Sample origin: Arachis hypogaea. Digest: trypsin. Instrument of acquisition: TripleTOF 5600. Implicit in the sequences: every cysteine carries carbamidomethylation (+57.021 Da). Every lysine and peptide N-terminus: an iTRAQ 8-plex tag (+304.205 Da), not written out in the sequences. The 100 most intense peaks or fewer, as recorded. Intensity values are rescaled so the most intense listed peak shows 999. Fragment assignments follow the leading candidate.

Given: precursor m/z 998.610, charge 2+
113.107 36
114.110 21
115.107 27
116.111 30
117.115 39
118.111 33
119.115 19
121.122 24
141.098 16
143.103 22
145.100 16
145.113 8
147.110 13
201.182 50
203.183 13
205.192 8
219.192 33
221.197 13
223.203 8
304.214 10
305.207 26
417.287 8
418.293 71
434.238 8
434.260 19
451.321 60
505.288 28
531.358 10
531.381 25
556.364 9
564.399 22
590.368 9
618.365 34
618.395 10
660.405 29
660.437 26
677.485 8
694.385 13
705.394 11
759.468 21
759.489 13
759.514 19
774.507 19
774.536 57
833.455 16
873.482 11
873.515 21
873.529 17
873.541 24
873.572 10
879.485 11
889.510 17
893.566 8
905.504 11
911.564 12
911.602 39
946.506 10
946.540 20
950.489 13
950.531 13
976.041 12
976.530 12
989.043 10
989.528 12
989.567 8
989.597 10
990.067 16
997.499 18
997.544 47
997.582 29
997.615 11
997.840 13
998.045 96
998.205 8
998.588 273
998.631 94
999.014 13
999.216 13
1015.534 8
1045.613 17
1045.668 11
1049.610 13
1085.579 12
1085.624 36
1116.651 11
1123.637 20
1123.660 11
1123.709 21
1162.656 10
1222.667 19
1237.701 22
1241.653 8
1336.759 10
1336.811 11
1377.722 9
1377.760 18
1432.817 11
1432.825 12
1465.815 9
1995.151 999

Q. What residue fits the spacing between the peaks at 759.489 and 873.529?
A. The step is 114.040; asparagine (N) has residue mass 114.043 and matches it.

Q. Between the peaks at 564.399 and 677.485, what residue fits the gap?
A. The residue matching the gap of 113.086 is leucine or isoleucine (L/I), residue mass 113.084.

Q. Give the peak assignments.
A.
tag reporter	113.11
tag reporter	114.11
tag reporter	115.11
tag reporter	116.11
tag reporter	117.12
tag reporter	118.11
tag reporter	119.12
tag reporter	121.12
b1	418.29
y1	451.32
b2	531.38
y2	564.40
y3	677.49
b4	759.49
y4	774.54
b5	873.53
y5	911.60
prec-H2O++	989.60
b7	1085.62
y7	1123.66
b8	1222.67
y8	1237.70
y9	1336.81
b10	1432.82
y10	1465.82

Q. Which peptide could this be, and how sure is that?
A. ILEVNPDHPIIK - very strong, 99%

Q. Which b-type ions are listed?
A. b1, b2, b4, b5, b7, b8 and b10.